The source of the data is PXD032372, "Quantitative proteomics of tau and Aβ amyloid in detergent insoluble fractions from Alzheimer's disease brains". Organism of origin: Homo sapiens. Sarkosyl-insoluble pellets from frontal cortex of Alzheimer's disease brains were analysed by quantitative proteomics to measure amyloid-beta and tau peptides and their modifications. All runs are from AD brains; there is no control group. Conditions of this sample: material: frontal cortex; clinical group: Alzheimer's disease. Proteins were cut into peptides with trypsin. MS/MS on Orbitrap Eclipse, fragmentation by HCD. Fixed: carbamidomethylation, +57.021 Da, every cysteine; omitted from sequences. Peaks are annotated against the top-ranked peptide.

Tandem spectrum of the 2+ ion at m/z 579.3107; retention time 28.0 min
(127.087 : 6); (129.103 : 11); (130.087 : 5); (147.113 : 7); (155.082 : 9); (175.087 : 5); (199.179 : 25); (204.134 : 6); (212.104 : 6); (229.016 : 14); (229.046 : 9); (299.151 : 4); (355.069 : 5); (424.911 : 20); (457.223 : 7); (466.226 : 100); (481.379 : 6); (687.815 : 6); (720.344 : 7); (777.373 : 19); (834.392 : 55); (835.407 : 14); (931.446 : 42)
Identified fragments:
mz,ion
147.11,y1
204.13,y2
720.34,y7
777.37,y8
834.39,y9
931.45,y10
466.23,y10²⁺
129.10,y1-H2O
130.09,y1-NH3
457.22,y10-H2O²⁺
199.18,a2
127.09,internal PG-CO
155.08,internal PG
212.10,internal PGG
Best hit: ILPGGSAEQTGK
Match probability: 0.99
Molecular formula: C49H84N14O18
Error: -1.7 ppm
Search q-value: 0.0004
Protein: Protein piccolo (PCLO, Q9Y6V0)
Taxon: Homo sapiens
Observed mass: 1156.607 Da
Stretches of unproven order: S6-T10